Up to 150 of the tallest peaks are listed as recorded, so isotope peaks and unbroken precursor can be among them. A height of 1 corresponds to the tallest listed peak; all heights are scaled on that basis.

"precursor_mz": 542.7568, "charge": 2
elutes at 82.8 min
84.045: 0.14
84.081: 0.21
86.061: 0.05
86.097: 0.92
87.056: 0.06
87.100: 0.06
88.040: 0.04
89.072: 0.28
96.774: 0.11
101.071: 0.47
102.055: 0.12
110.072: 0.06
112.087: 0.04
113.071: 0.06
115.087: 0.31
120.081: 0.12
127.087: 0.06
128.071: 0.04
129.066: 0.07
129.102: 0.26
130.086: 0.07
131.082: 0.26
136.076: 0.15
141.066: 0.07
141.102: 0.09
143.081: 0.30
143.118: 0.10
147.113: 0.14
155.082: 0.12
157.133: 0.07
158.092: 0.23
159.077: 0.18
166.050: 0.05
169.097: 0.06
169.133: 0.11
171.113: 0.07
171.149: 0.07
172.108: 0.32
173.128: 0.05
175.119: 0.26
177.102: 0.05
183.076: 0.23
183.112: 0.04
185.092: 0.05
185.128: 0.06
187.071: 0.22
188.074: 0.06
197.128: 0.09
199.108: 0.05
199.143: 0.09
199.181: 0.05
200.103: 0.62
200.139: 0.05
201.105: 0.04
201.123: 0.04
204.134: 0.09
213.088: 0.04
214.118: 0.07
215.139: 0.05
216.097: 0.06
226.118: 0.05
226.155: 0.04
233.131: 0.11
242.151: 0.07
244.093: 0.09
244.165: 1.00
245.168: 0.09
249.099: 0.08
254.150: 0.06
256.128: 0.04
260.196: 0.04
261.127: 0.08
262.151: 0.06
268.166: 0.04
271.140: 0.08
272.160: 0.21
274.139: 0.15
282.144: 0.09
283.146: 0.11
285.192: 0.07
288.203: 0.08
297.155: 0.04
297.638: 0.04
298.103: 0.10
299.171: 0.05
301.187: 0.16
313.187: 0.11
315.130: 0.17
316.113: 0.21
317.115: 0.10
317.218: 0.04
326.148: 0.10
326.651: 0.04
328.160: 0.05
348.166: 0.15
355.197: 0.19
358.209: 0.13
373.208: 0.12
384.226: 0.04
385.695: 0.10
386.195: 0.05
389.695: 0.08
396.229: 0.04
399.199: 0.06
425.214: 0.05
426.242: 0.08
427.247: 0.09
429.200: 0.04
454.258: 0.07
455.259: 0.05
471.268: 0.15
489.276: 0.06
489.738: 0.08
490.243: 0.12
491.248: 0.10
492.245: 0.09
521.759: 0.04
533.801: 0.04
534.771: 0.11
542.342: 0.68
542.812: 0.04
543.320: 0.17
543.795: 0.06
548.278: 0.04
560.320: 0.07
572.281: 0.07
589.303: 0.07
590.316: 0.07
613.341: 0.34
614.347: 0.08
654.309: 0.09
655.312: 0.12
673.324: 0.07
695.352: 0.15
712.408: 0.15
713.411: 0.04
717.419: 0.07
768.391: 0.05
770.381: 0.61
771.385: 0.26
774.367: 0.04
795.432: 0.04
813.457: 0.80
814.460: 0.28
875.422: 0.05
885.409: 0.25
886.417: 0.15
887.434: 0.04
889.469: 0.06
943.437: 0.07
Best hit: AQDPTFYSR
Confidence: near certain, 99%
Elemental formula: C48H69N13O16; Monoisotopic mass: 1083.4985 Da; Mass error: +0.5 ppm; Intensity explained: 24%; Bond coverage: 7 of 8; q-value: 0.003; Neutral mass: 1083.499 Da; Order not fixed by the main ion series: A1-Q2
Peak assignments: [(175.119, "y(1)"), (262.151, "y(2)"), (425.214, "y(3)"), (572.281, "y(4)"), (673.324, "y(5)"), (770.381, "y(6)"), (385.695, "y(6) 2+"), (885.409, "y(7)"), (200.103, "b(2)"), (315.130, "b(3)"), (158.092, "y(1)-NH3"), (328.160, "y(5)-H2O 2+"), (183.076, "b(2)-NH3"), (298.103, "b(3)-NH3"), (172.108, "a(2)"), (84.045, "imm Q-NH3"), (88.040, "imm D"), (101.071, "imm Q"), (112.087, "imm R-NH3"), (120.081, "imm F"), (136.076, "imm Y"), (201.105, "b(2) 13C"), (386.195, "y(6) 2+ 13C"), (771.385, "y(6) 13C"), (886.417, "y(7) 13C")]

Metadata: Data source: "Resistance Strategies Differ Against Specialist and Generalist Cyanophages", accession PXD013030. Conditions of this sample: organism: Synechococcus; treatment: cyanophage infection. Enzymatic digestion was performed using trypsin. Acquired on Q Exactive with HCD.